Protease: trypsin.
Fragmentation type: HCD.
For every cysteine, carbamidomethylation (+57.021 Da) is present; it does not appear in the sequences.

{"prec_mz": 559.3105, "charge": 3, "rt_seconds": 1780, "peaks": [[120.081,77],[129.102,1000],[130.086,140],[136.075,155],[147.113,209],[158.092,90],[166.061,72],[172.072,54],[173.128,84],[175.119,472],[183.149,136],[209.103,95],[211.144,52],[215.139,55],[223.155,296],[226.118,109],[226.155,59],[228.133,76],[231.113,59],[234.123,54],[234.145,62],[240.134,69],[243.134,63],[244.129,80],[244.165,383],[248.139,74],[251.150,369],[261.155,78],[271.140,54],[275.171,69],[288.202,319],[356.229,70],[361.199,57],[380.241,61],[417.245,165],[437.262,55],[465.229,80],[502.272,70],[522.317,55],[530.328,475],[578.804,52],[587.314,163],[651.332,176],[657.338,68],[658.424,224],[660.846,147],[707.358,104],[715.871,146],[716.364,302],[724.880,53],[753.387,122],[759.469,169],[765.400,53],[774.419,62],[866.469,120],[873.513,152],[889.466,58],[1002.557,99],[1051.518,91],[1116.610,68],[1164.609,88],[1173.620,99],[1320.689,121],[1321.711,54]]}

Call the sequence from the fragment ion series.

Precursor at m/z 559.3105 and 3+, hence neutral mass 1674.910 Da.

y ladder, starting at 19.018 for water plus a proton, read from the C-terminus:
y1 175.119: +156.101 = R
y2 288.202: +113.083 = L/I
y3 417.245: +129.043 = E
y4 530.328: +113.083 = L/I
y5 658.424: +128.096 = K
y6 759.469: +101.045 = T
y7 873.513: +114.044 = N
y8 1002.557: +129.044 = E
y9 1116.610: +114.053 = N
y10 1173.620: +57.010 = G
y11 1320.689: +147.069 = F
The whole peptide (MH+) lies 355.23 above the last y ion, matching an unassigned stretch

Combined: [355.23 Da]FGNENTKLELR. These steps give only the mass of each gap. Read L as L or I.

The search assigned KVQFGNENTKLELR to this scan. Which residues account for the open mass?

355.23 = KVQ (calculated 355.222)
Calculated mass 1674.905 Da; observed 1674.910 Da.

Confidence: almost certain
Fragment annotation:
175.119	y1
288.202	y2
417.245	y3
530.328	y4
658.424	y5
759.469	y6
380.241	y6^2+
873.513	y7
437.262	y7^2+
1002.557	y8
1116.610	y9
1173.620	y10
587.314	y10^2+
1320.689	y11
660.846	y11^2+
724.880	y12^2+
774.419	y13^2+
356.229	b3
158.092	y1-NH3
578.804	y10-NH3^2+
715.871	y12-H2O^2+
716.364	y12-NH3^2+
765.400	y13-H2O^2+
211.144	b2-NH3
657.338	b6-NH3
172.072	internal GN
215.139	internal LE-CO
228.133	internal VQ
243.134	internal LE
120.081	imm. F